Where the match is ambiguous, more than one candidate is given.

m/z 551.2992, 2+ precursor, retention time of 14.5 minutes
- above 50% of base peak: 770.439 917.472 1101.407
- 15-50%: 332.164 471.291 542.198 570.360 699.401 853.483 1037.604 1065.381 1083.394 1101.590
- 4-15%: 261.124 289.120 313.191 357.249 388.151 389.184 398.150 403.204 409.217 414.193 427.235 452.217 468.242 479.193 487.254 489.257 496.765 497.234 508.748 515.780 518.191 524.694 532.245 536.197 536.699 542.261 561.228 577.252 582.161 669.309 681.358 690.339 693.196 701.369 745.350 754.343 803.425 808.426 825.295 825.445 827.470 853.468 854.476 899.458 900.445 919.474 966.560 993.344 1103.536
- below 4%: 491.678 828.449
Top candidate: ALM[+15.9949]AEVNPLK
Estimated confidence: 99%
Chemical formula: C48H84N12O15S | Monoisotopic mass: 1100.5900 Da | Precursor error: -5.6 ppm | Share of listed intensity explained: 45% | Bonds covered: 7 of 9 | Protein match: Peptide chain release factor 2 (prfB, B2UMD9) | Position in protein: 15-24 | Measured neutral mass: 1100.584 Da | Order not fixed by the main ion series: P8-K10
Marked peaks:
332.164,b3
357.249,y3
403.204,b4
468.242,b5-CH4SO
471.291,y4
515.780,y9^2
532.245,b5
570.360,y5
681.358,b7-CH4SO
699.401,y6
745.350,b7
770.439,y7
899.458,y8-H2O
900.445,y8-NH3
917.472,y8
966.560,y9-CH4SO
1101.590,p

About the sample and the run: In terms of species, the sample is from Akkermansia muciniphila ATCC BAA-835. Experimental condition: strain: ATCC BAA-835; treatment: monoculture; medium: BHI base medium; material: cell pellet; time: 24 h. The digesting enzyme was trypsin. Acquisition instrument: timsTOF Pro.